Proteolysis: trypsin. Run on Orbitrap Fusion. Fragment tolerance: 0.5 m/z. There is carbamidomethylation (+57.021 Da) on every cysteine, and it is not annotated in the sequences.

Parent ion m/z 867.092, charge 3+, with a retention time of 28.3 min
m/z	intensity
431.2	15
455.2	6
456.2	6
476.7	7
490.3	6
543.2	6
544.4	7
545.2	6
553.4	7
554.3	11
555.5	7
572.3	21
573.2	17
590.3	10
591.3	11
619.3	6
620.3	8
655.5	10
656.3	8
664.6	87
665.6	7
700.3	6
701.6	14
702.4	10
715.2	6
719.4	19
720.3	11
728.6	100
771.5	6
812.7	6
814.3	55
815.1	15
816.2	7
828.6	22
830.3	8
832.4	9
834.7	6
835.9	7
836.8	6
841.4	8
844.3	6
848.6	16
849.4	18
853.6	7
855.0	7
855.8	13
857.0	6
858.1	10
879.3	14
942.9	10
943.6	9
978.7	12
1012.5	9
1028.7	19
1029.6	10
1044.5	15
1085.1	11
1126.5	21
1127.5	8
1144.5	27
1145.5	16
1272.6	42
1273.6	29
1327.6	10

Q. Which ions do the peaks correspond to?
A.
431.2 y4
544.4 y5
771.5 y7
943.6 y9
1044.5 y10
1327.6 y13
664.6 y13(2+)
728.6 y14(2+)
879.3 y17(2+)
942.9 y18(2+)
978.7 y19(2+)
543.2 b5
715.2 b7
1144.5 b11
1272.6 b12
1028.7 b20(2+)
1085.1 b21(2+)
655.5 y13-18(2+)
719.4 y14-18(2+)
1126.5 b11-18
1145.5 b11 isotope
1273.6 b12 isotope

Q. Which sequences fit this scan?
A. EGNEITAQTTVQPGETDGNLIAANR, probability 0.99